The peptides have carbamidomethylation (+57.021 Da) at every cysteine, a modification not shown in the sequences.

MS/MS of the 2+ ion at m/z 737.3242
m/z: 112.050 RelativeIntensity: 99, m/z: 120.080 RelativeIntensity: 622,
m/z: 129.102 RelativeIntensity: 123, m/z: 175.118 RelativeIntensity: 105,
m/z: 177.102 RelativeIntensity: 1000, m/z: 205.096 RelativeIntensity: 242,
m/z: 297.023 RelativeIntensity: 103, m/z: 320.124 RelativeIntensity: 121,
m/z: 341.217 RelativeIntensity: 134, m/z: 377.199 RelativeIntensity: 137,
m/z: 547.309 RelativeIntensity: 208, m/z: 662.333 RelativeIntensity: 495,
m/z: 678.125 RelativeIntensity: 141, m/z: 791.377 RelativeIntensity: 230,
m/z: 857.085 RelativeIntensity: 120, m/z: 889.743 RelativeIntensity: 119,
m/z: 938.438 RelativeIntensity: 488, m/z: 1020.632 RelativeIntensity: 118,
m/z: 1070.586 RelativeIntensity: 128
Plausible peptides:
#1 GFDSEFEN[+0.9840]GLTEK [99%]
Mods: deamidation on N8 | Chemical formula: C64H92N14O26 | Share of listed intensity explained: 77% | Order taken from the database: G1-F2, S4-E5, G9-L10, T11-K13
Fragment matches:
m/z: 112.050 RelativeIntensity: 99 annotation: none, m/z: 120.080 RelativeIntensity: 622 annotation: imm. F,
m/z: 129.102 RelativeIntensity: 123 annotation: y1-H2O, m/z: 175.118 RelativeIntensity: 105 annotation: none,
m/z: 177.102 RelativeIntensity: 1000 annotation: a2, m/z: 205.096 RelativeIntensity: 242 annotation: b2,
m/z: 297.023 RelativeIntensity: 103 annotation: none, m/z: 320.124 RelativeIntensity: 121 annotation: b3,
m/z: 341.217 RelativeIntensity: 134 annotation: none, m/z: 377.199 RelativeIntensity: 137 annotation: y3,
m/z: 547.309 RelativeIntensity: 208 annotation: y5, m/z: 662.333 RelativeIntensity: 495 annotation: y6,
m/z: 678.125 RelativeIntensity: 141 annotation: none, m/z: 791.377 RelativeIntensity: 230 annotation: y7,
m/z: 857.085 RelativeIntensity: 120 annotation: none, m/z: 889.743 RelativeIntensity: 119 annotation: none,
m/z: 938.438 RelativeIntensity: 488 annotation: y8, m/z: 1020.632 RelativeIntensity: 118 annotation: none,
m/z: 1070.586 RelativeIntensity: 128 annotation: none

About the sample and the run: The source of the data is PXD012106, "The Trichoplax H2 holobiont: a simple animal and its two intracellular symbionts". The biological material was derived from Trichoplax sp. H2. The proteins were cleaved with trypsin. MS/MS on Q Exactive, fragmentation by HCD.